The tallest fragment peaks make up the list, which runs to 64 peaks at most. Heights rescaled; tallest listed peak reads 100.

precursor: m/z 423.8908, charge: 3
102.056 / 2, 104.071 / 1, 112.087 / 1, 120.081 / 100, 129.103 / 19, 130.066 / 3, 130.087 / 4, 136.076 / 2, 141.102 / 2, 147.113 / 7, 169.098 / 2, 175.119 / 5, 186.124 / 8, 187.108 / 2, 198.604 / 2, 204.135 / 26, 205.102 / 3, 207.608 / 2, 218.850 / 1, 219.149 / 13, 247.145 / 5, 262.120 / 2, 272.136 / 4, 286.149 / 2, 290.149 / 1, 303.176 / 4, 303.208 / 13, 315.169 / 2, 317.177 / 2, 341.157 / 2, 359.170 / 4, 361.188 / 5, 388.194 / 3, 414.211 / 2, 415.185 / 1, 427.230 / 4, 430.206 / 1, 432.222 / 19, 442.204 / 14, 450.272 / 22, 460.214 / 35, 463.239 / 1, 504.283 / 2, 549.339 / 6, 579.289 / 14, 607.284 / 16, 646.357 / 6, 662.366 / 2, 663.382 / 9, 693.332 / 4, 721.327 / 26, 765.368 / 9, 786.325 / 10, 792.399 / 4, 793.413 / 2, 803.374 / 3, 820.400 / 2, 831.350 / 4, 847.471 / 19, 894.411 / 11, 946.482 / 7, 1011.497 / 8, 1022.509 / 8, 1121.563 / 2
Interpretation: RDSTFNVFVGK
Conf.: 99%
Mods: none
Mass error: -0.6 ppm
Intensity explained: 76%
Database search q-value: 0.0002
Protein match: Peptidyl-prolyl cis-trans isomerase FKBP9 (FKBP9, O95302)
Taxon: Homo sapiens
Assigned peaks: 120.081 [F immonium], 460.214 [b(4)], 721.327 [b(6)], 204.135 [y(2)], 450.272 [y(4)], 129.103 [y(1)-H2O], 432.222 [a(4)], 607.284 [b(5)], 579.289 [a(5)], 442.204 [b(4)-H2O], 219.149 [internal-VF-CO], 303.208 [y(3)], 663.382 [y(6)], 186.124 [y(2)-H2O], 147.113 [y(1)], 646.357 [y(6)-NH3], 549.339 [y(5)], 247.145 [internal-VF], 361.188 [internal-FNV], 792.399 [a(7)], 693.332 [a(6)], 272.136 [b(2)], 359.170 [b(3)], 130.087 [y(1)-NH3], 803.374 [b(7)-NH3], 820.400 [b(7)], 262.120 [internal-FN], 341.157 [b(3)-H2O], 187.108 [y(2)-NH3], 112.087 [R-NH3 immonium]

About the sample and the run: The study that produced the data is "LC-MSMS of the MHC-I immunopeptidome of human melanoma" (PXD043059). Species: Homo sapiens. Sample details: extract: MHC class I immunoprecipitated peptides. The peptides were not produced by a protease digestion step. Tandem mass spectra were obtained on orbitrap.